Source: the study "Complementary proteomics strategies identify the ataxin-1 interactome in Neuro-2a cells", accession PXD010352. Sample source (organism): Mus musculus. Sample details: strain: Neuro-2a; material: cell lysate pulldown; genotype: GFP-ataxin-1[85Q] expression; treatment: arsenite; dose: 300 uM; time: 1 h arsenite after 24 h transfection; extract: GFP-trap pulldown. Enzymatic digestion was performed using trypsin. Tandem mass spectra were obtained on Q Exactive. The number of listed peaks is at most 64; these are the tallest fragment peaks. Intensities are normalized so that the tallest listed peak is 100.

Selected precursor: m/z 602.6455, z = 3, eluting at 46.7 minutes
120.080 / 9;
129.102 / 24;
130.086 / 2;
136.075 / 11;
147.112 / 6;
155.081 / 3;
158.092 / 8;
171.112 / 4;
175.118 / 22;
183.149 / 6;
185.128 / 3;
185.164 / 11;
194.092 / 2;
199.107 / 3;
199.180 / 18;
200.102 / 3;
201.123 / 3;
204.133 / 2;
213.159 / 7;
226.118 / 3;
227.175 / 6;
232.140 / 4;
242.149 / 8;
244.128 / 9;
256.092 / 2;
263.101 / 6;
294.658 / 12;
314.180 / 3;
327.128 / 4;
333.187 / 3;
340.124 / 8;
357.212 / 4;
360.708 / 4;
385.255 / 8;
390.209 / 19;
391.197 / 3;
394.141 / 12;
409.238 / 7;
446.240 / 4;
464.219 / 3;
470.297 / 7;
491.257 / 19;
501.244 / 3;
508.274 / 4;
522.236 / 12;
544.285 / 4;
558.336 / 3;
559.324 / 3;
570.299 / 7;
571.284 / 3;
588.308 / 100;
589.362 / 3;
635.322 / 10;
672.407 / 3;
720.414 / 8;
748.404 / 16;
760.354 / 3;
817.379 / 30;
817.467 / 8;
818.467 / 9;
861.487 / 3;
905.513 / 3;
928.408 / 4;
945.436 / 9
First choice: IIKDFMIQGGDPTGTGR [0.99]
Modifications: none | Molecular formula: C78H128N22O25S | Mass error: +0.3 ppm | Explained intensity: 68% | Bonds covered: 12 of 16 | Protein: Peptidyl-prolyl cis-trans isomerase-like 1 (Ppil1, Q9D0W5) | Protein positions: 56-72 | Taxon: Mus musculus
Fragment assignments:
- 175.118: y1
- 232.140: y2
- 333.187: y3
- 390.209: y4
- 491.257: y5
- 588.308: y6
- 294.658: y6^2
- 760.354: y8
- 817.379: y9
- 945.436: y10
- 227.175: b2
- 470.297: b4
- 748.404: b6
- 861.487: b7
- 158.092: y1-NH3
- 570.299: y6-H2O
- 571.284: y6-NH3
- 928.408: y10-NH3
- 464.219: y10-H2O^2
- 199.180: a2
- 720.414: a6
- 171.112: PT-CO internal
- 199.107: PT internal
- 242.149: IQ internal
- 244.128: KD internal
- 263.101: DF internal
- 327.128: GGDP internal
- 357.212: IKD internal
- 391.197: KDF internal
- 394.141: DFM internal
- 522.236: KDFM internal
- 120.080: immonium F